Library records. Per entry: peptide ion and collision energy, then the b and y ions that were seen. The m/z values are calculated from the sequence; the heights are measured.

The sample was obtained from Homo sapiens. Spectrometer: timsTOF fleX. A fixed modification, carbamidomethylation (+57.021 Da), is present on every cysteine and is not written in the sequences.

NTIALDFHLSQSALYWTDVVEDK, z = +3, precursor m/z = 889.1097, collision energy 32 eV
329.182 500 b3
391.182 639 y3
400.219 689 b4
490.251 210 y4
496.240 699 y8++
577.772 999 y9++
589.319 260 y5
628.330 360 b6
634.314 729 y10++
664.336 789 b12++
699.854 859 b13++
704.346 509 y6
756.396 749 b14++
775.398 100 b7
777.378 559 y13++
805.394 969 y7
837.928 569 b15++
912.457 90 b8
930.968 539 b16++
991.473 230 y8
1019.499 440 y17++
1077.013 460 y18++
1088.539 450 b19++
1133.555 649 y19++
1138.073 639 b20++
1154.536 739 y9
1169.073 370 y20++
1225.616 410 y21++
1398.701 200 b13

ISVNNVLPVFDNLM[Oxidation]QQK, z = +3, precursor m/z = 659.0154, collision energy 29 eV
403.230 486 y3
414.235 430 b4
520.247 775 y8++
528.278 654 b5
550.265 999 y4
618.308 980 y10++
627.346 541 b6
663.349 486 y5
674.850 663 y11++
740.430 588 b7
777.392 373 y6
837.483 224 b8
892.419 588 y7
936.551 196 b9
1039.488 261 y8
1138.556 401 y9
1198.647 93 b11
1235.609 252 y10

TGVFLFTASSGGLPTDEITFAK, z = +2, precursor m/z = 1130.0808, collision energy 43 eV
218.150 443 y2
365.218 114 y3
466.266 266 y4
518.297 632 b5
579.350 645 y5
665.366 519 b6
708.393 329 y6
766.413 746 b7
837.451 847 b8
924.483 582 b9
1011.515 999 b10
1021.520 632 y9
1068.536 670 b11
1125.557 544 b12
1134.604 619 y10
1191.626 569 y11
1238.642 114 b13
1248.647 253 y12
1422.711 506 y14
1493.748 392 y15

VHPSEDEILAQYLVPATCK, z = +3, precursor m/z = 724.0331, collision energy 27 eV
338.178 985 y6++
576.281 141 y5
675.349 535 y6
753.405 591 y13++
788.433 647 y7
794.332 703 b7
797.909 999 b14++
907.416 492 b8
1020.500 253 b9
1079.555 127 y9
1091.537 929 b10
1219.595 788 b11

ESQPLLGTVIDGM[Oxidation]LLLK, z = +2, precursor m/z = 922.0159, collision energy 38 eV
345.140 107 b3
442.193 601 b4
486.365 669 y4
555.277 437 b5
668.361 999 b6
690.422 485 y6
725.383 97 b7
805.449 495 y7
826.430 388 b8
918.533 349 y8
925.499 301 b9
1017.601 398 y9
1038.583 310 b10
1118.649 466 y10
1175.670 553 y11
1288.755 233 y12

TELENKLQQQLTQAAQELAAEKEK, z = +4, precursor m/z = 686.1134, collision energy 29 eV
344.182 356 b3
404.250 737 y3
459.251 245 y8++
473.224 525 b4
533.293 999 y4
542.785 601 b9++
587.267 542 b5
594.317 593 y11++
604.330 423 y5
606.815 635 b10++
658.346 330 y12++
663.357 339 b11++
675.367 906 y6
708.870 804 y13++
715.362 491 b6
765.412 652 y14++
788.451 483 y7
813.428 491 b14++
828.446 279 b7
829.441 796 y15++
848.947 398 b15++
893.471 525 y16++
917.494 322 y8
957.500 356 y17++
1014.042 457 y18++
1045.552 652 y9
1069.558 262 b19++
1116.589 347 y10
1135.111 711 y20++
1187.627 415 y11

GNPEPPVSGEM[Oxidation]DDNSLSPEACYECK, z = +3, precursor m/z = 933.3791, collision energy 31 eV
300.128 60 y4++
398.167 185 b4
495.220 225 b5
528.710 999 y8++
572.226 754 y9++
599.249 271 y4
628.768 344 y10++
691.341 364 b7
729.305 503 y12++
759.280 318 y5
778.373 311 b8
830.317 245 y6
835.394 337 b9
844.332 212 y14++
959.360 509 y7
964.437 66 b10
982.371 370 y16++
1010.882 351 y17++
1054.398 622 y18++
1056.412 959 y8
1111.472 251 b11
1143.445 522 y9
1152.459 364 y20++
1200.985 867 y21++
1343.561 132 y11
1655.685 179 b16

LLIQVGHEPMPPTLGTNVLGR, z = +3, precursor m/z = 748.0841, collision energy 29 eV
345.224 230 y3
415.248 309 y8++
444.293 253 y4
445.758 215 b8++
468.318 185 b4
494.285 245 b9++
514.298 253 y10++
558.336 151 y5
562.825 999 y11++
608.331 234 b11++
628.345 87 y12++
656.858 339 b12++
659.383 309 y6
707.382 332 b13++
716.405 509 y7
741.393 320 y14++
761.467 238 b7
763.924 268 b14++
829.489 211 y8
838.433 482 y16++
842.958 162 b16++
887.967 222 y17++
890.509 222 b8
930.537 45 y9
949.514 215 b18++
951.996 411 y18++
1008.538 268 y19++
1027.589 290 y10
1118.603 158 b10
1124.642 128 y11
1255.683 68 y12
1352.735 79 y13
1413.756 41 b13

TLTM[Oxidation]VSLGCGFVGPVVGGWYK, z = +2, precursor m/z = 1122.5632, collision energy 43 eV
610.298 622 y5
709.367 509 y6
808.435 923 y7
819.428 679 b8
962.509 829 y9
1061.578 999 y10
1183.549 415 b11
1482.720 339 y14